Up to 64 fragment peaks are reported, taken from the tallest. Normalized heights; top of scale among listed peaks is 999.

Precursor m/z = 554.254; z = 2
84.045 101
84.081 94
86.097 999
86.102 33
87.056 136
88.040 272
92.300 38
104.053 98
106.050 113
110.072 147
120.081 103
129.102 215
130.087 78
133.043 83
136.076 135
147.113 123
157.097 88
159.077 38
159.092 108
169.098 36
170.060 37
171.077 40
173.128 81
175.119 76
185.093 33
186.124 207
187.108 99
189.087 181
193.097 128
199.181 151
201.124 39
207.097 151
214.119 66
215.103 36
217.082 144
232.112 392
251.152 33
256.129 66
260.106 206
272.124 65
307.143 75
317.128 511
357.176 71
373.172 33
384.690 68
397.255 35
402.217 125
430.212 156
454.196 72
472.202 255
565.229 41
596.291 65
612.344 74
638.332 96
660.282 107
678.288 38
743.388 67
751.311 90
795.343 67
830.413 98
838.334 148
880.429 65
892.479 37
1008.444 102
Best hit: C[+57.0215]VGLPSATDTS, probability 99%
Mods: carbamidomethylation on C1
Elemental formula: C44H74N12O19S
Intensity explained: 56%
Observed mass: 1106.493 Da
Residues whose order the peaks leave open: C1-V2, P5-D9
Peak labels:
ion	m/z
Imm-L/I	86.097
y1-H2O	88.040
y1	106.050
internal-VG-CO	129.102
a1	133.043
internal-VG	157.097
internal-SA	159.077
internal-PS	185.093
y2-H2O	189.087
y2	207.097
internal-TD	217.082
a2	232.112
internal-PSA	256.129
b2	260.106
b3	317.128
internal-PSAT	357.176
a4	402.217
b4	430.212
internal-PSATD	472.202
b6-H2O	596.291
y7-H2O	660.282
y7	678.288

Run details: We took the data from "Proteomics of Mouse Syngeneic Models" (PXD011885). Source organism: Mus musculus. Ten commonly used mouse syngeneic tumor models were characterised by proteomics, alongside genomics and transcriptomics, to compare them with human tumors for immuno-oncology model selection. Cells grown in vitro and tumors grown in immunocompetent strain-matched mice were split into membrane-enriched and soluble fractions. These runs are membrane fractions, one per model. The sample: strain: EMT6; tumor type: breast cancer; extract: membrane-enriched fraction. Proteins were cut into peptides with trypsin. MS instrument: Q Exactive | fragmentation: HCD.